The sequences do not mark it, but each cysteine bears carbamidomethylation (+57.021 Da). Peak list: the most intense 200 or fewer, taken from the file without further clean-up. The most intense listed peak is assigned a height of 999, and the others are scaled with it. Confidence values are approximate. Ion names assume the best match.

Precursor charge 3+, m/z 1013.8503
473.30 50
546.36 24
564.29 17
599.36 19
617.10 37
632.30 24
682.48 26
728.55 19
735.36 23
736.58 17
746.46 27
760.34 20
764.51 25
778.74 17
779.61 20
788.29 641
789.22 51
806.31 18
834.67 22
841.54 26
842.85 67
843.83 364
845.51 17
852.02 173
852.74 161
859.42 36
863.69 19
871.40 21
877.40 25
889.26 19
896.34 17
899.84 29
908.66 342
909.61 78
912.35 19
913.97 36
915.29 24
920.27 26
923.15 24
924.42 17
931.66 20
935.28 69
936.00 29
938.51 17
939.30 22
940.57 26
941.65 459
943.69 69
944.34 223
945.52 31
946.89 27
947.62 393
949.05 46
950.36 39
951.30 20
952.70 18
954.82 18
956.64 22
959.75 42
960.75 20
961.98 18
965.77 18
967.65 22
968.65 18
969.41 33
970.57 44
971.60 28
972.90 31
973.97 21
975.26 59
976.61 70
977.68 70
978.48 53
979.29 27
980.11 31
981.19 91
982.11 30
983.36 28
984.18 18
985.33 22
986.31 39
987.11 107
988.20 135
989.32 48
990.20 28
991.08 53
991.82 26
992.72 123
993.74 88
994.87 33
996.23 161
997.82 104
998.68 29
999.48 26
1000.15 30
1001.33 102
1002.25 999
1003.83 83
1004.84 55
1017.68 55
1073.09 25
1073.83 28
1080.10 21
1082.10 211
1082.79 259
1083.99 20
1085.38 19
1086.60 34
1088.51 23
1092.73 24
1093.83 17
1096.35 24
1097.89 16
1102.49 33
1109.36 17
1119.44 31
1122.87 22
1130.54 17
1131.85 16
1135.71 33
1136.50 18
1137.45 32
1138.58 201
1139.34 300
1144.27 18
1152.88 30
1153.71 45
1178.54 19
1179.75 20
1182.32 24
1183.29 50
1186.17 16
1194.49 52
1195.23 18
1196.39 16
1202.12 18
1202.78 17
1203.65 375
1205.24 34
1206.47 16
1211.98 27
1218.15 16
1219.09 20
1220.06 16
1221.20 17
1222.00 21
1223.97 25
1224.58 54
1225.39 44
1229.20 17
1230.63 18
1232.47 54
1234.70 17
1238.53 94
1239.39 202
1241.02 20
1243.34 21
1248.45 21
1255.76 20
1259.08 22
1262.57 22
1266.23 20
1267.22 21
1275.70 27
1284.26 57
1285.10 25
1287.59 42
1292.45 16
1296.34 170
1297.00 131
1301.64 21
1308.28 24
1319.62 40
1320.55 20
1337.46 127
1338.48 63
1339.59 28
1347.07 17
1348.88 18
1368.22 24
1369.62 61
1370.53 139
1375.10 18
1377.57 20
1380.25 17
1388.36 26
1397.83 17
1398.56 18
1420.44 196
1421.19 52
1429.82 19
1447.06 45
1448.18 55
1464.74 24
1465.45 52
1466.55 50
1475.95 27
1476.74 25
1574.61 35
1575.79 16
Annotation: y4 (473.30), y6 (735.36), y8 (976.61), y14^2 (788.29), y15^2 (852.02), y16^2 (908.66), y17^2 (944.34), y19^2 (1082.10), y20^2 (1138.58), y22^2 (1238.53), y23^2 (1296.34), y25^2 (1420.44), y25^3 (947.62), y26^3 (981.19), b8 (877.40), b11 (1224.58), b12 (1337.46), b11 13C (1225.39), b12 13C (1338.48)
Best match: VTTM(ox)DAELEFAIQPNTTGKQLFDQVVK
Confidence: 0.99
Not ruled out: n/a
Modified residues: oxidation on M4 | Molecular formula: C134H215N33O45S | Calculated monoisotopic mass: 3038.5271 Da | Mass error: +0.7 ppm | Explained intensity: 26% | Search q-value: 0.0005 | Measured neutral mass: 3038.529 Da

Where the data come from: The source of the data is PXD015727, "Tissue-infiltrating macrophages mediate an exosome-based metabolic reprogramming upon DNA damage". The material is from Mus musculus. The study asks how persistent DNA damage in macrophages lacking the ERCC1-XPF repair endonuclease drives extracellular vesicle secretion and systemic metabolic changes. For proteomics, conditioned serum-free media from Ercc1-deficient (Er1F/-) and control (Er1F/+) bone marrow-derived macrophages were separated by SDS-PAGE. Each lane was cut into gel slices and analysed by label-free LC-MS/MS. Sample conditions: run type: fraction series; material: bone marrow-derived macrophage conditioned medium; medium: serum-free medium; time: 24 hours culture; extract: SDS-PAGE gel slices, in-gel trypsin digest. The protease used was trypsin. The instrument used was LTQ Orbitrap. Low-resolution MS/MS; allow 0.5 m/z on fragment masses.